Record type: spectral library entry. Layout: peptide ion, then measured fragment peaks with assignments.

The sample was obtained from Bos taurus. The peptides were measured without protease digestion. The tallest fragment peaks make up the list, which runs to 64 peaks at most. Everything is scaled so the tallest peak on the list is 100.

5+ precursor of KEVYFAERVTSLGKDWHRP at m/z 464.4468
120.080	36	imm F
129.102	17	?
136.075	22	imm Y
159.091	2	imm W
183.149	2	?
186.123	5	int. GK
201.123	2	int. VT
231.147	2	?
240.133	4	b2-H2O
241.117	2	b2-NH3
247.143	4	?
258.144	4	b2
272.171	4	y2
283.142	1	?
339.201	3	b3-H2O
340.185	3	b3-NH3
357.211	11	b3
409.229	9	y3
421.207	3	?
492.280	3	a4
498.254	2	?
502.265	2	b4-H2O
503.246	2	b4-NH3
520.275	20	b4
551.626	2	?
578.281	5	y4-NH3
595.309	17	y4
600.648	2	?
613.279	2	?
626.323	2	?
644.332	4	?
667.342	4	b5
710.334	26	y5
729.424	3	?
743.402	2	?
757.417	5	?
780.387	2	?
791.403	2	?
798.396	3	?
814.440	5	?
838.427	7	y6
895.450	31	y7
904.484	2	?
927.543	2	?
961.507	3	?
1008.531	8	y8
1023.519	3	b8
1057.561	7	?
1095.552	5	?
1196.615	3	y10
1205.628	5	b10-H2O
1243.634	1	?
1292.657	3	b11-H2O
1310.666	2	b11
1380.701	2	?
1451.775	3	y12
1536.799	8	?
1554.807	16	?
1580.821	27	y13
1633.846	9	y14-H2O
1651.861	100	y14
1780.909	4	y15-H2O
1798.924	47	y15
1961.989	7	y16
Assignment confidence: high